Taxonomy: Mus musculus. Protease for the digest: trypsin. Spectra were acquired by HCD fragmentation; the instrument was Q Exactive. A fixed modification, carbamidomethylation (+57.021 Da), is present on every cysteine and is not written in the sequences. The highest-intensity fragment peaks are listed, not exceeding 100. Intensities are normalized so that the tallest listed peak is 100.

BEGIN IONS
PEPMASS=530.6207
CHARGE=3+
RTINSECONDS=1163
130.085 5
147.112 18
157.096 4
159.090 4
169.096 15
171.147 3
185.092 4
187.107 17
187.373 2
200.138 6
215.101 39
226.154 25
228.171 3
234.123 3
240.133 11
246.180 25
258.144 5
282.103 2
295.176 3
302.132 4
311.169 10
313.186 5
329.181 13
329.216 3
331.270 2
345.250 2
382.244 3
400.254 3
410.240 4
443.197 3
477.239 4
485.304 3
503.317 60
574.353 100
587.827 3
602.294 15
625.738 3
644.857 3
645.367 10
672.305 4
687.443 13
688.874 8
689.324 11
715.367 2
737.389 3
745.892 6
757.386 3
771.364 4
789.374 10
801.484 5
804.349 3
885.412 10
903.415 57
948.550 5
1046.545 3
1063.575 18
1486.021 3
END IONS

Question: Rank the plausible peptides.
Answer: VDSPKN(deam)FNIAGTVVK
P(correct): 99%

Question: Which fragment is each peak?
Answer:
m/z 130.085: y1-NH3
m/z 147.112: y1
m/z 157.096: SP-CO internal
m/z 185.092: SP internal
m/z 187.107: a2
m/z 215.101: b2
m/z 226.154: PK internal
m/z 228.171: y2-H2O
m/z 240.133: GTV-H2O internal
m/z 246.180: y2
m/z 258.144: GTV internal
m/z 295.176: SPK-H2O internal
m/z 302.132: b3
m/z 313.186: SPK internal
m/z 329.181: AGTV internal
m/z 345.250: y3
m/z 485.304: y5-H2O
m/z 503.317: y5
m/z 574.353: y6
m/z 587.827: y11-NH3(2+)
m/z 602.294: PKN(deam)FN internal
m/z 644.857: y12(2+)
m/z 687.443: y7
m/z 737.389: y14-NH3(2+)
m/z 745.892: y14(2+)
m/z 771.364: b7-H2O
m/z 789.374: b7
m/z 801.484: y8
m/z 885.412: b8-H2O
m/z 903.415: b8
m/z 948.550: y9
m/z 1046.545: y10-NH3
m/z 1063.575: y10

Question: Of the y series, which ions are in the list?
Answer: y1, y2, y3, y5, y6, y7, y8, y9, y10, y12 and y14.